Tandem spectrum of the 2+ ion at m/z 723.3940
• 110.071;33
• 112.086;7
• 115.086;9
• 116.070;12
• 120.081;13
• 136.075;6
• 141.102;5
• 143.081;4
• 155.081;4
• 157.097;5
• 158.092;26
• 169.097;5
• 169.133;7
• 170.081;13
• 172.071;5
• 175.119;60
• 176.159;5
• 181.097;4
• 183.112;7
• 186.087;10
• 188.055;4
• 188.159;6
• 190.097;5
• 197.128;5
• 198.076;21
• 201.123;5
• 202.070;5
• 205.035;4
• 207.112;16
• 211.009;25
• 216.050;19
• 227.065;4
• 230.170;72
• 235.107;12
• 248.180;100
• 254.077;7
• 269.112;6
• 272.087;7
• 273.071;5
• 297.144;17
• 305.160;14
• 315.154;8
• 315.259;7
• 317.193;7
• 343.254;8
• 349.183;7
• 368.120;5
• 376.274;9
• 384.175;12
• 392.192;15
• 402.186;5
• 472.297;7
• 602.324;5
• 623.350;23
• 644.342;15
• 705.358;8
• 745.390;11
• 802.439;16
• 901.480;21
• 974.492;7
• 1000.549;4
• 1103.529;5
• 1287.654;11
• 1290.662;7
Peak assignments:
m/z 175.12: y1 +R
m/z 317.19: y3 +AA
m/z 602.32: y6 +GVE
m/z 802.44: y8 +TV
m/z 974.49: y10 +GN(deam)
m/z 1103.53: y11 +E
m/z 343.25: b1 +(tmt)-L
m/z 472.30: b2 +E
m/z 644.34: b4 +GN(deam)
m/z 745.39: b5 +T
m/z 901.48: b7 +VG
m/z 1000.55: b8 +V
m/z 158.09: y1-NH3
m/z 315.26: a1
m/z 112.09: Imm-R-NH3
m/z 230.17: tag ion
Possible peptides:
* (tmt)-LEGN(deam)TVGVEAAR [very high]
Calculated monoisotopic mass: 1444.7725 Da | Error: +0.7 ppm | Matched intensity: 34% | Protein match: Ran GTPase-activating protein 1 (RANGAP1, P46060) | Observed mass: 1444.773 Da

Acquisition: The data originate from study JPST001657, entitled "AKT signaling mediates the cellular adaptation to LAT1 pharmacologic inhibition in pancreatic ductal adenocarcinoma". The biological material was derived from Homo sapiens. Sample details: strain: MIA PaCa-2; material: cells. The digestion used trypsin. The mass spectrometer was Q Exactive.